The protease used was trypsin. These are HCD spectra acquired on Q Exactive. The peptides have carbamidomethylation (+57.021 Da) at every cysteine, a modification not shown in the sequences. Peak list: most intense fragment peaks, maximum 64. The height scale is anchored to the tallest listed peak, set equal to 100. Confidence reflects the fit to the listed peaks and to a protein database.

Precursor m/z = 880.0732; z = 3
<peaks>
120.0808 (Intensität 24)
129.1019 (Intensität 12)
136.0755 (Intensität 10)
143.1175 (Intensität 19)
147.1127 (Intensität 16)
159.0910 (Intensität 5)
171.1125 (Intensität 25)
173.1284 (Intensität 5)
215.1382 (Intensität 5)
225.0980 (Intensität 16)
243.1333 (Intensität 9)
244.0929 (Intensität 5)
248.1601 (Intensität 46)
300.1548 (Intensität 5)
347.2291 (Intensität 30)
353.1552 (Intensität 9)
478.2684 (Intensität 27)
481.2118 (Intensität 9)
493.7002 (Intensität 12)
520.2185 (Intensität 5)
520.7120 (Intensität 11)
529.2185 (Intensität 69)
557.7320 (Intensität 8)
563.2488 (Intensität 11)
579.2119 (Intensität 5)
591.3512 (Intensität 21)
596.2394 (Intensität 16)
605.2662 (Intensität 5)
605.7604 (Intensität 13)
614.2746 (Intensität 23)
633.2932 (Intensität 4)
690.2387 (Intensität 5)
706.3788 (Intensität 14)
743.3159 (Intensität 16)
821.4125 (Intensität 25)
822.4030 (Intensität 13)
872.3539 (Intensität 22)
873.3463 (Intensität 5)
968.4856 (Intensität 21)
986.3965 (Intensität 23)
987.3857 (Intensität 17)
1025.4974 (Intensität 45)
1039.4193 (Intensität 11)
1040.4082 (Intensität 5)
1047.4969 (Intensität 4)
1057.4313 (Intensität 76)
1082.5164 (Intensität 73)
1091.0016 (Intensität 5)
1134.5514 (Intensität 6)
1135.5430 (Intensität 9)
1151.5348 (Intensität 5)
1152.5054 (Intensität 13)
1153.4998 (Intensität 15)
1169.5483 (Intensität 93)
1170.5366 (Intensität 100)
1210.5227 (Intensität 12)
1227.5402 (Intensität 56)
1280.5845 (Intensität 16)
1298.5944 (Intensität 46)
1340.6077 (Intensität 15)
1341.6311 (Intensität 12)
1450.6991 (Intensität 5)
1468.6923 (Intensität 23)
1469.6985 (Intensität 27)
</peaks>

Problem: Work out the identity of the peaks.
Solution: 120.08 -> Imm-F, 129.10 -> y1-H2O, 143.12 -> int. LG-CO, 147.11 -> y1, 171.11 -> int. LG, 215.14 -> int. LE-CO, 225.10 -> b2, 243.13 -> int. LE, 244.09 -> int. QD, 248.16 -> y2, 300.15 -> int. GLE, 347.23 -> y3, 353.16 -> b3, 478.27 -> y4, 481.21 -> b4, 493.70 -> b8++, 520.22 -> b9-H2O++, 520.71 -> b9-NH3++, 529.22 -> b9++, 579.21 -> b5-NH3, 591.35 -> y5, 596.24 -> b5, 605.27 -> b11-H2O++, 605.76 -> b11-NH3++, 614.27 -> b11++, 706.38 -> y6, 743.32 -> b6, 821.41 -> y7, 872.35 -> b7, 968.49 -> y8, 986.40 -> b8, 1025.50 -> y9, 1039.42 -> b9-H2O, 1040.41 -> b9-NH3, 1057.43 -> b9, 1082.52 -> y10, 1151.53 -> y11-H2O, 1152.51 -> b10-H2O, 1153.50 -> b10-NH3, 1169.55 -> y11, 1210.52 -> b11-NH3, 1227.54 -> b11, 1280.58 -> y12-H2O, 1298.59 -> y12, 1340.61 -> b12, 1450.70 -> y14-H2O, 1468.69 -> y14, 1469.70 -> y14 13C

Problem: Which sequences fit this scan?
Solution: SHQQDFENALGLESGGFDDLMVTK
Reliability: firm
Other possibilities: none close

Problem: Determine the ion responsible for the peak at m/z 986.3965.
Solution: The ion at m/z 986.3965 is b8, corresponding to the first 8 residues (SHQQDFEN), charge 1+.

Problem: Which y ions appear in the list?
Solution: y1, y2, y3, y4, y5, y6, y7, y8, y9, y10, y11, y12 and y14.